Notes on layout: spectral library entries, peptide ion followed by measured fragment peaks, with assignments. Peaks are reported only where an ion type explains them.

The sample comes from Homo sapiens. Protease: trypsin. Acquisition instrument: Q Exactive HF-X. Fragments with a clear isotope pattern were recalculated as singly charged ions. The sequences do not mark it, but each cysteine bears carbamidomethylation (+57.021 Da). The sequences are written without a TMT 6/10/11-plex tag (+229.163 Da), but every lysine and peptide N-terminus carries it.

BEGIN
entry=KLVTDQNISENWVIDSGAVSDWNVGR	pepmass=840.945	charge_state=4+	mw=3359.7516
│ m/z │ abundance │ annotation │
│ 159.09 │ 54 │ immonium W │
│ 175.12 │ 9 │ y1 │
│ 217.08 │ 5 │ internal-TD │
│ 230.17 │ 25 │ tag ion │
│ 232.14 │ 10 │ y2 │
│ 273.13 │ 4 │ internal-NW-CO │
│ 301.13 │ 5 │ internal-NW │
│ 331.12 │ 8 │ internal-SEN │
│ 331.21 │ 4 │ y3 │
│ 445.25 │ 4 │ y4 │
│ 631.33 │ 33 │ y5 │
│ 746.36 │ 7 │ y6 │
│ 799.58 │ 5 │ b3 │
│ 833.39 │ 33 │ y7 │
│ 932.46 │ 19 │ y8 │
│ 1003.49 │ 6 │ y9 │
│ 1015.65 │ 31 │ b5 │
│ 1060.52 │ 16 │ y10 │
│ 1143.71 │ 17 │ b6 │
│ 1147.55 │ 18 │ y11 │
│ 1229.75 │ 4 │ a7 │
│ 1257.76 │ 82 │ b7 │
│ 1262.57 │ 17 │ y12 │
│ 1370.84 │ 58 │ b8 │
│ 1375.66 │ 18 │ y13 │
│ 1439.86 │ 18 │ b9-H2O │
│ 1457.87 │ 28 │ b9 │
│ 1558.91 │ 3 │ a10 │
│ 1568.90 │ 17 │ b10-H2O │
│ 1586.92 │ 38 │ b10 │
│ 1672.96 │ 9 │ a11 │
│ 1683.93 │ 9 │ b11-NH3 │
│ 1700.96 │ 100 │ b11 │
│ 1859.04 │ 14 │ a12 │
│ 1870.01 │ 9 │ b12-NH3 │
│ 1887.04 │ 42 │ b12 │
│ 1969.07 │ 3 │ b13-NH3 │
END
Confidence: 0.99

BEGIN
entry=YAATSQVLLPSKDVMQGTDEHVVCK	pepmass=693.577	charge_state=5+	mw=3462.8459
│ m/z │ abundance │ annotation │
│ 101.07 │ 6 │ immonium Q │
│ 110.07 │ 31 │ immonium H │
│ 136.08 │ 5 │ immonium Y │
│ 198.09 │ 4 │ internal-SQ-H2O │
│ 213.16 │ 4 │ internal-VL │
│ 216.10 │ 10 │ internal-SQ │
│ 230.17 │ 17 │ tag ion │
│ 237.13 │ 4 │ internal-HV │
│ 267.11 │ 8 │ internal-EH │
│ 376.28 │ 15 │ y1 │
│ 464.27 │ 10 │ b2 │
│ 535.31 │ 20 │ b3 │
│ 536.31 │ 41 │ y2 │
│ 618.35 │ 11 │ b4-H2O │
│ 635.38 │ 53 │ y3 │
│ 636.36 │ 30 │ b4 │
│ 657.38 │ 25 │ internal-PSKD │
│ 705.38 │ 26 │ b5-H2O │
│ 723.39 │ 14 │ b5 │
│ 734.44 │ 33 │ y4 │
│ 756.45 │ 7 │ internal-PSKDV │
│ 823.45 │ 6 │ a6 │
│ 833.43 │ 25 │ b6-H2O │
│ 851.45 │ 73 │ b6 │
│ 871.50 │ 18 │ y5 │
│ 887.49 │ 10 │ internal-PSKDVM │
│ 950.52 │ 46 │ b7 │
│ 982.54 │ 5 │ y6-H2O │
│ 1000.54 │ 6 │ y6 │
│ 1063.60 │ 9 │ b8 │
│ 1273.64 │ 9 │ y9 │
│ 1384.68 │ 9 │ y10-NH3 │
│ 1532.74 │ 9 │ y11 │
│ 2191.13 │ 6 │ y15 │
│ 2270.16 │ 15 │ y16-H2O │
│ 2288.18 │ 100 │ y16 │
│ 2401.26 │ 16 │ y17 │
│ 2514.35 │ 15 │ y18 │
END
Confidence: 0.99

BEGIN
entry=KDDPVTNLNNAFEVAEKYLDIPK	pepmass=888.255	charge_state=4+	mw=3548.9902
│ m/z │ abundance │ annotation │
│ 102.05 │ 2 │ immonium E │
│ 120.08 │ 9 │ immonium F │
│ 136.08 │ 5 │ immonium Y │
│ 216.10 │ 2 │ internal-TN │
│ 230.17 │ 23 │ tag ion │
│ 376.28 │ 12 │ y1 │
│ 473.33 │ 35 │ y2 │
│ 586.41 │ 17 │ y3 │
│ 701.44 │ 4 │ y4 │
│ 702.46 │ 11 │ b2 │
│ 799.47 │ 3 │ b3-H2O │
│ 814.52 │ 4 │ y5 │
│ 817.48 │ 100 │ b3 │
│ 914.53 │ 5 │ b4 │
│ 959.01 │ 2 │ b13++ │
│ 977.59 │ 3 │ y6 │
│ 985.61 │ 7 │ a5 │
│ 991.08 │ 2 │ y13++ │
│ 991.57 │ 4 │ y13++ iso1 │
│ 1013.60 │ 14 │ b5 │
│ 1096.64 │ 5 │ b6-H2O │
│ 1114.65 │ 6 │ b6 │
│ 1200.70 │ 3 │ a7 │
│ 1210.68 │ 6 │ b7-H2O │
│ 1228.69 │ 26 │ b7 │
│ 1313.78 │ 4 │ a8 │
│ 1334.85 │ 5 │ y7 │
│ 1341.78 │ 11 │ b8 │
│ 1455.82 │ 12 │ b9 │
│ 1463.89 │ 2 │ y8 │
│ 1534.93 │ 11 │ y9 │
│ 1552.83 │ 3 │ b10-NH3 │
│ 1569.86 │ 9 │ b10 │
│ 1623.87 │ 4 │ b11-NH3 │
│ 1640.90 │ 7 │ b11 │
│ 1763.04 │ 8 │ y11 │
│ 1787.97 │ 3 │ b12 │
│ 1910.11 │ 13 │ y12 │
│ 2095.18 │ 8 │ y14 │
│ 2209.22 │ 4 │ y15 │
│ 2716.50 │ 3 │ y20-NH3 │
│ 2733.51 │ 4 │ y20 │
END
Confidence: 0.99